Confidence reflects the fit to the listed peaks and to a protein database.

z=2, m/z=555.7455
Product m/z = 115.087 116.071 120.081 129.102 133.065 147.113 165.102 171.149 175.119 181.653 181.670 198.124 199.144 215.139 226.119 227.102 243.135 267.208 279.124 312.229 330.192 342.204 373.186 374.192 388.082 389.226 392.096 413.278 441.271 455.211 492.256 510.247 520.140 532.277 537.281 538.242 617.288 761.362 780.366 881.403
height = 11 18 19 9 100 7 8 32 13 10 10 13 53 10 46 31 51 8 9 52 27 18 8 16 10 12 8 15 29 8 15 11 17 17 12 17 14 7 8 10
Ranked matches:
#1 DNTDQFNTR 90%
Monoisotopic mass: 1109.4738 Da
Share of listed intensity explained: 9%
Organism: Mycobacterium tuberculosis
Residues whose order the peaks leave open: D1-N2, D4-Q5, F6-T8
Assigned peaks: Imm-F at 120.081, y1 at 175.119, y3-NH3 at 373.186, y4 at 537.281, y6 at 780.366, y7 at 881.403

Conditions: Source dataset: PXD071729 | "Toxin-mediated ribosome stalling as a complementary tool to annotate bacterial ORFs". Source species: Mycobacterium tuberculosis H37Rv. Proteolysis: trypsin. Instrument for these spectra: Orbitrap Eclipse.